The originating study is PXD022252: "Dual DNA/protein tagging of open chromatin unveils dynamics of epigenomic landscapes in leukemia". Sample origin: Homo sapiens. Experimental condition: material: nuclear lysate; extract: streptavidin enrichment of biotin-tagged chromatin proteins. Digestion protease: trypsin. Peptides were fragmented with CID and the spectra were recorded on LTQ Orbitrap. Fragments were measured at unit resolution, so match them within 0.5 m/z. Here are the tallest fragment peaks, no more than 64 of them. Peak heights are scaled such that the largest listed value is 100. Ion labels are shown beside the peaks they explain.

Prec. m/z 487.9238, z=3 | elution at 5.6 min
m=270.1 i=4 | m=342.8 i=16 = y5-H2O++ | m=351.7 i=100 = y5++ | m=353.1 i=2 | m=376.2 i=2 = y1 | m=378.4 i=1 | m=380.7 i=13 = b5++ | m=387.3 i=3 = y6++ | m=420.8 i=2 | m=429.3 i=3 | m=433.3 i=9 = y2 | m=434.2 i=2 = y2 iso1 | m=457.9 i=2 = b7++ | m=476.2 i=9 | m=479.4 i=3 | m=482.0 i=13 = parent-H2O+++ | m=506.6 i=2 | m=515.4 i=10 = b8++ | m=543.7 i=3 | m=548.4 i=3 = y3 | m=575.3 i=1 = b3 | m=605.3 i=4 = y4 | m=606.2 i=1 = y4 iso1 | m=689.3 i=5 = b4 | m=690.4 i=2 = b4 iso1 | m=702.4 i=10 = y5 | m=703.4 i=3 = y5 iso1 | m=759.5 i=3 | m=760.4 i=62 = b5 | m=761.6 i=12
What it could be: {"[TMT6plex]-ESENAPGDGK[TMT6plex]": "99%"}
Precursor error: -1.2 ppm | Explained intensity: 86% | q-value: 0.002 | Source protein: E3 ubiquitin-protein ligase RBBP6 (RBBP6, Q7Z6E9) | Observed mass: 1460.750 Da | Order not shown by the fragments: E1-E3